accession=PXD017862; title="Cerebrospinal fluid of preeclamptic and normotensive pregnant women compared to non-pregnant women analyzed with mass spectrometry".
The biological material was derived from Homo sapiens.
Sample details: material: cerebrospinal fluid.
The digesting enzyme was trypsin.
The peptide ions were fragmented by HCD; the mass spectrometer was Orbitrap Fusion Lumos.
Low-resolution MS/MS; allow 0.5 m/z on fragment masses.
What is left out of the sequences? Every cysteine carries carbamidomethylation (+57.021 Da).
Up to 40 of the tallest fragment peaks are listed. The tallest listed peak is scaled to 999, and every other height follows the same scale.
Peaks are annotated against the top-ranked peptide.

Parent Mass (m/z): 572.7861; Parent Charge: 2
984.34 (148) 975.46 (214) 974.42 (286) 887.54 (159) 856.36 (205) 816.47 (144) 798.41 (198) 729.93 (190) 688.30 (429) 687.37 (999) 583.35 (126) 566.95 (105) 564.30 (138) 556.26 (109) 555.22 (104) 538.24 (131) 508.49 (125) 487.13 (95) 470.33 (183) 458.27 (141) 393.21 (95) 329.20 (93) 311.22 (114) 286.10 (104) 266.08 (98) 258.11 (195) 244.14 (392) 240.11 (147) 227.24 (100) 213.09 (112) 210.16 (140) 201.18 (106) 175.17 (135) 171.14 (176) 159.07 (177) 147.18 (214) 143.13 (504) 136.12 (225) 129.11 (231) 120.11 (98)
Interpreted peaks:
* 147.18 = y1 +K
* 687.37 = y6
* 816.47 = y7 +E
* 887.54 = y8 +A
* 974.42 = y9 +S
* 171.14 = b2 +GL
* 258.11 = b3 +S
* 329.20 = b4 +A
* 458.27 = b5 +E
* 555.22 = b6 +P
* 798.41 = b8 +GW
* 129.11 = y1-H2O
* 201.18 = y2-NH3
* 240.11 = b3-H2O
* 311.22 = b4-H2O
* 143.13 = a2
* 159.07 = imm W
* 688.30 = y6 M+1
* 975.46 = y9 M+1
Best candidate: GLSAEPGWQ(deam)AK
Estimated confidence: moderate, 70%
Precursor neutral mass: 1143.558 Da